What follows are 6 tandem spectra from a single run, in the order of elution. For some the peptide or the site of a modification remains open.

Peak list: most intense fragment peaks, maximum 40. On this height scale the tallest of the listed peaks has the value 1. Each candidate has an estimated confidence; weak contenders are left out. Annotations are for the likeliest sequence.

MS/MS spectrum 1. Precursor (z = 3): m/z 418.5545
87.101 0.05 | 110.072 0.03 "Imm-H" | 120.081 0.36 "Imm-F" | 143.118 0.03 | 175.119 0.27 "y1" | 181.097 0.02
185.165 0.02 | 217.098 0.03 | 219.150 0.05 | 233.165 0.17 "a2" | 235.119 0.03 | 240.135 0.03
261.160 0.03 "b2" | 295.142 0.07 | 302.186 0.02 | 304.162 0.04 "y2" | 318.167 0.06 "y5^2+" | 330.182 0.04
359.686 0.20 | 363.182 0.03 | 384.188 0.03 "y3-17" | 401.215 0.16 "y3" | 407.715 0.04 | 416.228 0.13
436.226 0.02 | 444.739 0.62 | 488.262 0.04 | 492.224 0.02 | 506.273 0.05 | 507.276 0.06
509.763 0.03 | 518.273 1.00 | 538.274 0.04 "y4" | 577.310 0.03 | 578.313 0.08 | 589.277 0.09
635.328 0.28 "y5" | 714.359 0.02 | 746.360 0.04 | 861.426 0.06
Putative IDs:
* IFGLM(+57.02)PHPER (prob. 50%)
* (+57.02)-IFGLMPHPER (prob. 20%)
The peaks do not settle the modification site.

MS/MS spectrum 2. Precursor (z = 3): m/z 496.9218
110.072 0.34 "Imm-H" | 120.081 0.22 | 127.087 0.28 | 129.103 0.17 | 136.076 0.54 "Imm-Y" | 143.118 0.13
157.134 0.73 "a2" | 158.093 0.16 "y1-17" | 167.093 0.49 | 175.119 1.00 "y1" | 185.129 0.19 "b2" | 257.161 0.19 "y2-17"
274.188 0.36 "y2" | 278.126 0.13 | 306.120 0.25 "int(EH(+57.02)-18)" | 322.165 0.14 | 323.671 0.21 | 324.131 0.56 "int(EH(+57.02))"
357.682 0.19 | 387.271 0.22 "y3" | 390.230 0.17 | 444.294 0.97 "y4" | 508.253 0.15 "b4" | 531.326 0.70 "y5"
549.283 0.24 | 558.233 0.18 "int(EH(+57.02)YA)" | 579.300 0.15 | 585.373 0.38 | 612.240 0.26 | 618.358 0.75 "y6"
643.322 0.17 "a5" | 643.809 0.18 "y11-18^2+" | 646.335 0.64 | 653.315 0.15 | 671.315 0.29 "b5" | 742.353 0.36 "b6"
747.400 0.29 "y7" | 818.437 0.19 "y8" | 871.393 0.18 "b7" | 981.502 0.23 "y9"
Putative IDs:
* ALEH(+57.02)YAESSGIVR (prob. 45%)
* ALE(+57.02)HYAESSGIVR (prob. 20%)
* (+57.02)-ALEHYAESSGIVR (prob. 10%)
The peaks do not settle the modification site.

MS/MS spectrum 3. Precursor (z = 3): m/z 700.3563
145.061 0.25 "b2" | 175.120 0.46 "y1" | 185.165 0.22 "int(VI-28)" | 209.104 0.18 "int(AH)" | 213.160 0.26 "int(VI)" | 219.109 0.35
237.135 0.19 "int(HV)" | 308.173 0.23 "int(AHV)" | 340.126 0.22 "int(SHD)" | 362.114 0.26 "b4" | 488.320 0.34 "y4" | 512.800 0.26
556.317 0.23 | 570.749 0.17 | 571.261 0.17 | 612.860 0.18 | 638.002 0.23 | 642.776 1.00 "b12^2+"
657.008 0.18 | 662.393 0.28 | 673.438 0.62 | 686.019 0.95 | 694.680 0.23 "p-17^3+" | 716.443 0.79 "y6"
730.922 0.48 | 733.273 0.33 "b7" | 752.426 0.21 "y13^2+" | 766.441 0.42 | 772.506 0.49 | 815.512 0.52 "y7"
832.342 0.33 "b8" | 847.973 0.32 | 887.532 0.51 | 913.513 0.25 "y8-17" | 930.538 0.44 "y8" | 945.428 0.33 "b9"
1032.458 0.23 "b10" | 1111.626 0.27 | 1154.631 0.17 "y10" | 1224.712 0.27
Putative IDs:
* SGGC(+57.02)YAHVISHDVGK(+43.01)TIVR (prob. 30%)
* (+43.01)-SGGC(+57.02)YAHVISHDVGKTIVR (prob. 25%)
The peaks do not settle the modification site.

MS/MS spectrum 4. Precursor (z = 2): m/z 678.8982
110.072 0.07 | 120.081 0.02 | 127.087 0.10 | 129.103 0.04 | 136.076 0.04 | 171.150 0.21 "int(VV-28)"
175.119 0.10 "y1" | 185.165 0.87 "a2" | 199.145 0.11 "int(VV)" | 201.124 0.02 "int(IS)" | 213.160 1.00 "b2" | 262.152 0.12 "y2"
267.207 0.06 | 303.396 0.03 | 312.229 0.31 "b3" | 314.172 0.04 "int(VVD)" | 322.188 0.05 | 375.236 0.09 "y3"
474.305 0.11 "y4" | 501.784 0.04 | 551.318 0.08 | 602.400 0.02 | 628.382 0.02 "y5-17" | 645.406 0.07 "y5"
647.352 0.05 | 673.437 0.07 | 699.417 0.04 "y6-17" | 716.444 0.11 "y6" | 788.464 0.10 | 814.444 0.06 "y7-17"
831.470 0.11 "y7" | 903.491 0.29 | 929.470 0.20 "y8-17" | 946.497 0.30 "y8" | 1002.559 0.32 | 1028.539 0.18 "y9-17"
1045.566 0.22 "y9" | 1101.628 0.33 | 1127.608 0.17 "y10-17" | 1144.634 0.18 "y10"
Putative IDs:
* VIVVDDAK(+43.01)VISR (prob. 90%)
Formula: C59H105N17O19 | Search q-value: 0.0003

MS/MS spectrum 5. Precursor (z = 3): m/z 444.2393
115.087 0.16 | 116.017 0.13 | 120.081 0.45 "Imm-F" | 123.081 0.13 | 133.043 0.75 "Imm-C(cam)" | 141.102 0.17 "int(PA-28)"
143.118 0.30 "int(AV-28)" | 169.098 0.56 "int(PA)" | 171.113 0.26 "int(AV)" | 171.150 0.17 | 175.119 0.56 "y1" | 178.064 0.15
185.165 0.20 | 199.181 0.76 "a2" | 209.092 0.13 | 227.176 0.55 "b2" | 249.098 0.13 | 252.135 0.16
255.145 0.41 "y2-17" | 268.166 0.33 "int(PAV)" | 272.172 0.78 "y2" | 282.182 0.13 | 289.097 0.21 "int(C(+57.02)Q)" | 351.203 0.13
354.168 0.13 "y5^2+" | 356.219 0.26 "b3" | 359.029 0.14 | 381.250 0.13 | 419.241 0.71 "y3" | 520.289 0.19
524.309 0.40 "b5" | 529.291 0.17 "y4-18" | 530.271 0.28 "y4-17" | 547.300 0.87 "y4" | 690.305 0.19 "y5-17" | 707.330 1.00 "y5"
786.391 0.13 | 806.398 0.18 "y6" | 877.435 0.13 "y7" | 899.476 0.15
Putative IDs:
* LLEPAVC(+57.02)QFPR via the M+1 peak (prob. 99%)
Formula: C60H96N16O16S | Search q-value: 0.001

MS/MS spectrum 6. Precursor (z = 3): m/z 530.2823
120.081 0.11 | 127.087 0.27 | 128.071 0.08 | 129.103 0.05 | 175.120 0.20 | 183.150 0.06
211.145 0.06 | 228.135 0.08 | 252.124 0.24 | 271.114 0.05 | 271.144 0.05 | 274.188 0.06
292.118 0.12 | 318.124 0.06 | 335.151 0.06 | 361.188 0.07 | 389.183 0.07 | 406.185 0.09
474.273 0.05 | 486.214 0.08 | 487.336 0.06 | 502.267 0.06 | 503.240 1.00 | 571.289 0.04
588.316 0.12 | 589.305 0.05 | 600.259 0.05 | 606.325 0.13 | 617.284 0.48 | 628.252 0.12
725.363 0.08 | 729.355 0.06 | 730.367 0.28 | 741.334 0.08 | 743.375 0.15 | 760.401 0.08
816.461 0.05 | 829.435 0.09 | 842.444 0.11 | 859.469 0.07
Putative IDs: no confident match

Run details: Species sampled: Methanococcus maripaludis. The study asks which genes and proteins of the methanogenic archaeon Methanococcus maripaludis respond to selenium supply. Five replicate cultures grown with selenite (culture 0) were serially passaged eight times in selenium-free medium (cultures 1 to 8), and the proteome and transcriptome of selenium-adequate and selenium-depleted cells were compared. Selenium sources and putative transporter mutants were further tested with a reporter strain. Conditions of this sample: strain: JJ (DSM 2067); genome: CP026606; material: cells; medium: McSe medium. The proteins were cleaved with trypsin. Run on Q Exactive, fragmented with HCD.